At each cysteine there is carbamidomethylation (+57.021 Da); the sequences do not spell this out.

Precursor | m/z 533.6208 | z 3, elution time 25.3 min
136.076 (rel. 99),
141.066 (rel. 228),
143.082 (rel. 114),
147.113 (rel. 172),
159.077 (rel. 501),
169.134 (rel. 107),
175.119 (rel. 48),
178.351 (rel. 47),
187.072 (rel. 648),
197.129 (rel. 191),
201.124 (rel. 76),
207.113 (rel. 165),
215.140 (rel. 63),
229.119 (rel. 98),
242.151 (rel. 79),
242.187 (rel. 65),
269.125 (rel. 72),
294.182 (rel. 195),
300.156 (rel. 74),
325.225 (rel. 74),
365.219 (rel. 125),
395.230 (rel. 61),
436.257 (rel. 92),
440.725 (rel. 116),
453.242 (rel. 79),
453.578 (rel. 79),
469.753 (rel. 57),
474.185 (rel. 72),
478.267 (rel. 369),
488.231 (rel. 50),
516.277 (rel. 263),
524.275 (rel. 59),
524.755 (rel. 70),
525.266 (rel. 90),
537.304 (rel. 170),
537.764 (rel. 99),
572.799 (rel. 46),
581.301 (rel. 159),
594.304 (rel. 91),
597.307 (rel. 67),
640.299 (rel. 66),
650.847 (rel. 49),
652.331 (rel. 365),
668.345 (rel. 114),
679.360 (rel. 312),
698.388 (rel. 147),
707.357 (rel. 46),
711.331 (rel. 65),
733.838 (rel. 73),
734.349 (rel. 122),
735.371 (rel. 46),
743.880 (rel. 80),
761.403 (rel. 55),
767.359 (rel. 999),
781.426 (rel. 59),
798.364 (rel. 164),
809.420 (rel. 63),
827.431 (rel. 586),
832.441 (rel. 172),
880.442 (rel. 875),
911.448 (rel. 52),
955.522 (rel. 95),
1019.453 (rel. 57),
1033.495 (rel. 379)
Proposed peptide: AAVPVKPSDAFPNASK 55%
Annotation:
136.076 (rel. 99) unassigned,
141.066 (rel. 228) unassigned,
143.082 (rel. 114) b2+,
147.113 (rel. 172) y1+,
159.077 (rel. 501) unassigned,
169.134 (rel. 107) unassigned,
175.119 (rel. 48) unassigned,
178.351 (rel. 47) unassigned,
187.072 (rel. 648) unassigned,
197.129 (rel. 191) unassigned,
201.124 (rel. 76) unassigned,
207.113 (rel. 165) unassigned,
215.140 (rel. 63) unassigned,
229.119 (rel. 98) unassigned,
242.151 (rel. 79) b3+,
242.187 (rel. 65) unassigned,
269.125 (rel. 72) unassigned,
294.182 (rel. 195) unassigned,
300.156 (rel. 74) unassigned,
325.225 (rel. 74) unassigned,
365.219 (rel. 125) unassigned,
395.230 (rel. 61) unassigned,
436.257 (rel. 92) unassigned,
440.725 (rel. 116) unassigned,
453.242 (rel. 79) y13+++,
453.578 (rel. 79) y13+++ M+1,
469.753 (rel. 57) unassigned,
474.185 (rel. 72) unassigned,
478.267 (rel. 369) unassigned,
488.231 (rel. 50) unassigned,
516.277 (rel. 263) y5+,
524.275 (rel. 59) unassigned,
524.755 (rel. 70) unassigned,
525.266 (rel. 90) unassigned,
537.304 (rel. 170) unassigned,
537.764 (rel. 99) unassigned,
572.799 (rel. 46) unassigned,
581.301 (rel. 159) y11++,
594.304 (rel. 91) unassigned,
597.307 (rel. 67) unassigned,
640.299 (rel. 66) unassigned,
650.847 (rel. 49) unassigned,
652.331 (rel. 365) unassigned,
668.345 (rel. 114) unassigned,
679.360 (rel. 312) y13++,
698.388 (rel. 147) unassigned,
707.357 (rel. 46) unassigned,
711.331 (rel. 65) unassigned,
733.838 (rel. 73) unassigned,
734.349 (rel. 122) unassigned,
735.371 (rel. 46) unassigned,
743.880 (rel. 80) unassigned,
761.403 (rel. 55) unassigned,
767.359 (rel. 999) unassigned,
781.426 (rel. 59) unassigned,
798.364 (rel. 164) unassigned,
809.420 (rel. 63) unassigned,
827.431 (rel. 586) unassigned,
832.441 (rel. 172) unassigned,
880.442 (rel. 875) unassigned,
911.448 (rel. 52) unassigned,
955.522 (rel. 95) unassigned,
1019.453 (rel. 57) unassigned,
1033.495 (rel. 379) y10+

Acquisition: Organism of origin: Arabidopsis thaliana. The protein sample was treated with trypsin for digestion. Instrument: Orbitrap Fusion Lumos (fragmentation by HCD).